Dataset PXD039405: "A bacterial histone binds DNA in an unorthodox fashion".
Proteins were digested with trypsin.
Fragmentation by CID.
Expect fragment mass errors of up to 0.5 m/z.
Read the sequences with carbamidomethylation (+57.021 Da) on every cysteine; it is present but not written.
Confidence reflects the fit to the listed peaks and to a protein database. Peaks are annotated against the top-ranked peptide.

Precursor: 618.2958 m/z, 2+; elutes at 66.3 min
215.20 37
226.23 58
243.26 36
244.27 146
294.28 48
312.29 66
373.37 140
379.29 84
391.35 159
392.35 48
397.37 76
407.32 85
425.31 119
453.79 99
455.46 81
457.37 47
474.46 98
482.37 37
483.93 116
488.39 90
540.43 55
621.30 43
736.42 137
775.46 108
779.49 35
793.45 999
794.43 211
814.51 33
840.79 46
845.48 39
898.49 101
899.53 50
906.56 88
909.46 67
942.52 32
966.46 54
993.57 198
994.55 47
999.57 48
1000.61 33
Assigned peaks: y(3) = 373.37, y(4) = 474.46, y(5) = 621.30, y(6) = 736.42, y(7) = 793.45, y(7)^2 = 397.37, y(8) = 906.56, y(8)^2 = 453.79, y(9) = 993.57, b(2) = 243.26, y(4)-NH3 = 457.37, y(7)-H2O = 775.46, y(9)-H2O^2 = 488.39, b(2)-NH3 = 226.23, b(3)-H2O = 312.29, b(4)-H2O = 425.31, b(5)-H2O = 482.37, b(8)-H2O = 845.48, b(9)-H2O = 942.52, a(2) = 215.20, y(7) 13C = 794.43, y(9) 13C = 994.55
Sequence: EISIGDM(ox)TPTR (confidence 90%)
Chemical formula: C50H86N14O20S | Mass error: -7.5 ppm | Organism: Bdellovibrio bacteriovorus | Precursor neutral mass: 1234.577 Da | Stretches of unproven order: E1-I2, P9-R11